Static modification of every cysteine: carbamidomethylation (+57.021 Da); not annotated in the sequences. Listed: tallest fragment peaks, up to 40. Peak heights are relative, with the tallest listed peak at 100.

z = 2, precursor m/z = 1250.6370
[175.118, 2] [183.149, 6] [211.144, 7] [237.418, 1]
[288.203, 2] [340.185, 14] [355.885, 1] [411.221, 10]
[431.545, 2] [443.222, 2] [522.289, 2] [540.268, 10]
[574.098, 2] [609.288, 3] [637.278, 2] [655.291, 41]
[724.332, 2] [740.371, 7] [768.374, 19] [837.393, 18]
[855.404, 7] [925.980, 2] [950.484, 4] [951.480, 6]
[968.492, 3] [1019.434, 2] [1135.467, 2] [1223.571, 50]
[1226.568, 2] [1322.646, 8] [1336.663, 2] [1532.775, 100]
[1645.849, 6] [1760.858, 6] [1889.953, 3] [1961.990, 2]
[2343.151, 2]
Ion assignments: 175.118 = y1, 288.203 = y2, 837.393 = y7, 1223.571 = y11, 1322.646 = y12, 1532.775 = y14, 1645.849 = y15, 1760.858 = y16, 1889.953 = y17, 740.371 = b7, 855.404 = b8, 968.492 = b9, 522.289 = b5-H2O, 950.484 = b9-H2O, 183.149 = internal IP-CO, 211.144 = internal IP, 340.185 = internal PLE, 411.221 = internal PLEA, 540.268 = internal PLEAE, 655.291 = internal PLEAED
Best candidate: SIPLEAEDIPIVPTTSGTMMELR [high, 90%]
PTMs: none; Precursor mass error: -0.2 ppm; Share of listed intensity explained: 84%; Backbone bonds with an ion: 9 of 22; Protein: Inositol hexakisphosphate and diphosphoinositol-pentakisphosphate kinase 2 (PPIP5K2, O43314); Location: 359-381; Protein's organism: Homo sapiens; Neutral mass: 2499.259 Da

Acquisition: The origin of the sample is Homo sapiens. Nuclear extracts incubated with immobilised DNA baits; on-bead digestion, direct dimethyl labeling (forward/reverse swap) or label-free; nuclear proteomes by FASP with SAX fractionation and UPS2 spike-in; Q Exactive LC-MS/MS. Sample conditions: strain: K562; treatment: none (nuclear proteome); extract: nuclear extract, FASP digest; method: label-free, SAX fractionation; fraction: SAX pH 3. Acquired with HCD fragmentation.